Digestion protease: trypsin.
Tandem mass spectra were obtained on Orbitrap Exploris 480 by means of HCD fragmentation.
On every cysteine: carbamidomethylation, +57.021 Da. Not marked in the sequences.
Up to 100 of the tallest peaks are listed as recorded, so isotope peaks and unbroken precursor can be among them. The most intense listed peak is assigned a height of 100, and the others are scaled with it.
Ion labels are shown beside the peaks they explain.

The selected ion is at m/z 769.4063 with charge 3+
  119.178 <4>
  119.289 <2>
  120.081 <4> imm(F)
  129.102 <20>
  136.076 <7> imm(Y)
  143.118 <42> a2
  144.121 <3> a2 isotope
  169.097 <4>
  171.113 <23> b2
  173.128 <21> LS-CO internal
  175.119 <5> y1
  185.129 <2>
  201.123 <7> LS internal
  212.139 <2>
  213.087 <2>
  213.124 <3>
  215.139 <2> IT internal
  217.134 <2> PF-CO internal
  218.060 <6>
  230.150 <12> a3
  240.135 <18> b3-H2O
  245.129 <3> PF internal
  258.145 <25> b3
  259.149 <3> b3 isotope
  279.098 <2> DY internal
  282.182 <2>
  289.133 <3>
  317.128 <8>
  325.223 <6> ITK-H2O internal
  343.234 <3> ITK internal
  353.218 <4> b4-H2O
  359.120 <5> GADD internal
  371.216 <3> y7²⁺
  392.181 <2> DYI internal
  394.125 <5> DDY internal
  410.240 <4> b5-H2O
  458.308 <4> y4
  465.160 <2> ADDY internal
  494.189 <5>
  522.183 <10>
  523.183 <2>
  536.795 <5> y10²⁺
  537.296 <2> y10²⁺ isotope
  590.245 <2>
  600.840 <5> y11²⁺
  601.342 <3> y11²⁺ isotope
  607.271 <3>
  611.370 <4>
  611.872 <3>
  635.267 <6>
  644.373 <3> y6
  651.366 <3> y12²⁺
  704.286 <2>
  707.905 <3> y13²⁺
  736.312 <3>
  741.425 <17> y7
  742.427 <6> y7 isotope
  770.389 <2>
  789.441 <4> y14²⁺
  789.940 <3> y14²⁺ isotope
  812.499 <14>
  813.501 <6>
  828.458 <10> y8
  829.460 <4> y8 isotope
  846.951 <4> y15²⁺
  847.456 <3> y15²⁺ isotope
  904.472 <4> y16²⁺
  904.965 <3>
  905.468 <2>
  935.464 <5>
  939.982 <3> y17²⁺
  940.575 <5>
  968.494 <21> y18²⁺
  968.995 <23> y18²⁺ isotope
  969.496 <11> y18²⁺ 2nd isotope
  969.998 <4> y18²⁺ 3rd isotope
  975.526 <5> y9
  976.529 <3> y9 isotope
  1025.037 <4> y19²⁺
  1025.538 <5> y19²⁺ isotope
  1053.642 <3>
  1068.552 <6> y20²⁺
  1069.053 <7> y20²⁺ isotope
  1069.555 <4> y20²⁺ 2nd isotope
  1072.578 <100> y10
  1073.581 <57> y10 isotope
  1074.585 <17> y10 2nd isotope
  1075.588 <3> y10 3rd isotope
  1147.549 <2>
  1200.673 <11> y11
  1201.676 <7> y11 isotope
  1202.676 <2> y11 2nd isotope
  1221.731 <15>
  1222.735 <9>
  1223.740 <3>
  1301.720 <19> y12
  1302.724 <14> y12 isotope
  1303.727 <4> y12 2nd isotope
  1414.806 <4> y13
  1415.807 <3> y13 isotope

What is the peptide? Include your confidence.
GLSLGADDYITKPFSPGELVAR (0.99)